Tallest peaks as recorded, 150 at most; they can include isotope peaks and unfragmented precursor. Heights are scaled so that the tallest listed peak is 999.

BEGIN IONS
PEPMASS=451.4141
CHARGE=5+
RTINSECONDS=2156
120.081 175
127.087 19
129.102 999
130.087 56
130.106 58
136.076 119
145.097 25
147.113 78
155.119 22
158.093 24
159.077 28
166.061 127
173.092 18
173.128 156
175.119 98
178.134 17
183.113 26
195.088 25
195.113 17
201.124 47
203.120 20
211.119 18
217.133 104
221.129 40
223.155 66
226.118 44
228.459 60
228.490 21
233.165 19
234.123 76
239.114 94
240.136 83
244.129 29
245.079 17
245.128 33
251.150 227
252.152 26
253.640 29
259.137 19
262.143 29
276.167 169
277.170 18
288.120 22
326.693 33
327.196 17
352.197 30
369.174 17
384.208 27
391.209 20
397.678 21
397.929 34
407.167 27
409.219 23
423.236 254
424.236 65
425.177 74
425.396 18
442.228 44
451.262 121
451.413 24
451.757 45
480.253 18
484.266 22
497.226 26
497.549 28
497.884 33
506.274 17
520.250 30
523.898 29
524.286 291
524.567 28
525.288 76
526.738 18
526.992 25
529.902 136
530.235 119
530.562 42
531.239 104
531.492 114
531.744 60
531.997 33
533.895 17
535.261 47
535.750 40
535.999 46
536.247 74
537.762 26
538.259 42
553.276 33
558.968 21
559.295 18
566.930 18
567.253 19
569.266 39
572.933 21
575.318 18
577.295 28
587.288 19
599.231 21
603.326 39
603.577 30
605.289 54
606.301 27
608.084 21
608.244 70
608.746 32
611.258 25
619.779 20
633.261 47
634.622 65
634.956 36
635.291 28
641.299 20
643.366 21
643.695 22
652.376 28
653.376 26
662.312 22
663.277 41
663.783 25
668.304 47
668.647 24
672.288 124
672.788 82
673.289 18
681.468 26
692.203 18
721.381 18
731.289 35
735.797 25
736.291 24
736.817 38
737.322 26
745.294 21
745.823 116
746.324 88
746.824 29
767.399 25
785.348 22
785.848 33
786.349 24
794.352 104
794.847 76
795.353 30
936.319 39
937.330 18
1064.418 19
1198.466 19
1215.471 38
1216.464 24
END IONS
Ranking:
#1 IHTGEKPYACTACCKTFSHR	90%
Elemental formula: C96H149N29O28S3 | Theoretical neutral mass: 2252.0289 Da | Mass error: +2.3 ppm | Backbone bonds with an ion: 9 of 19 | Protein: Zinc finger protein 69 homolog (ZFP69, Q49AA0) | Taxon: Homo sapiens | Residues whose order the peaks leave open: I1-H2, Y8-T11, A12-K15, T16-H19
Assigned peaks: y1+ 175.12, y9++ 526.74, y13++ 745.82, y13+++ 497.55, y14++ 794.35, y14+++ 529.90, y17+++ 634.62, y18+++ 668.30, b2+ 251.15, b3+ 352.20, b4+ 409.22, b5+ 538.26, b15+++ 536.25, y1-NH3+ 158.09, y13-H2O++ 736.82, y14-H2O++ 785.35, b4-H2O+ 391.21, b5-H2O+ 520.25, a2+ 223.16, precursor^5 451.41, TGE internal 288.12, HTGE internal 425.18, F immonium 120.08, Y immonium 136.08, b2+ isotope 252.15, y13+++ isotope 497.88, y14+++ isotope 530.24, y17+++ isotope 634.96, y17+++ 2nd isotope 635.29, y13-H2O++ isotope 737.32, y13++ isotope 746.32, y13++ 2nd isotope 746.82, y14-H2O++ isotope 785.85, y14-H2O++ 2nd isotope 786.35, y14++ isotope 794.85, y14++ 2nd isotope 795.35

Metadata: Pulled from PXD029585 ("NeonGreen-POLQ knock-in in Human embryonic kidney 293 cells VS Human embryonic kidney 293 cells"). Organism of origin: Homo sapiens. Recorded for this sample: strain: HEK-293T; material: nuclear extract; extract: mNeonGreen-Trap immunoprecipitation. The proteins were cleaved with trypsin. MS/MS on Orbitrap Exploris 480, fragmentation by HCD.